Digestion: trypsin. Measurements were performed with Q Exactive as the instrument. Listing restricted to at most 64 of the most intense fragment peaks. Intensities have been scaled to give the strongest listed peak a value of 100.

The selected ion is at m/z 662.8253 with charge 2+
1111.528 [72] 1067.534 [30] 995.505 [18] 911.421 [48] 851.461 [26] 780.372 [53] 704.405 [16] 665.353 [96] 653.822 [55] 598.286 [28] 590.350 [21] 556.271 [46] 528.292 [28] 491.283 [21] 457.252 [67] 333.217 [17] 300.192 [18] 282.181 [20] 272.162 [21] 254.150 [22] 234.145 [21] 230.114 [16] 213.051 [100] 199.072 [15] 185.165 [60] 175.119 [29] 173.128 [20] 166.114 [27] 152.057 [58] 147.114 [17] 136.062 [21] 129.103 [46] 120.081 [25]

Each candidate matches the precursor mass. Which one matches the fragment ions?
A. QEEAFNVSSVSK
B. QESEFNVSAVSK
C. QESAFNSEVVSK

The answer is QESEFNVSAVSK, option B. Compare the matched b and y ions: 4 for A, 8 for B and 4 for C.

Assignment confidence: 0.99
Assignments:
mz,ion
147.114,y1 +K
234.145,y2 +S
333.217,y3 +V
491.283,y5 +SA
590.350,y6 +V
704.405,y7 +N
851.461,y8 +F
1067.534,y10 +SE
129.103,y1-H2O
230.114,a2
653.822,parent-H2O++
120.081,F immonium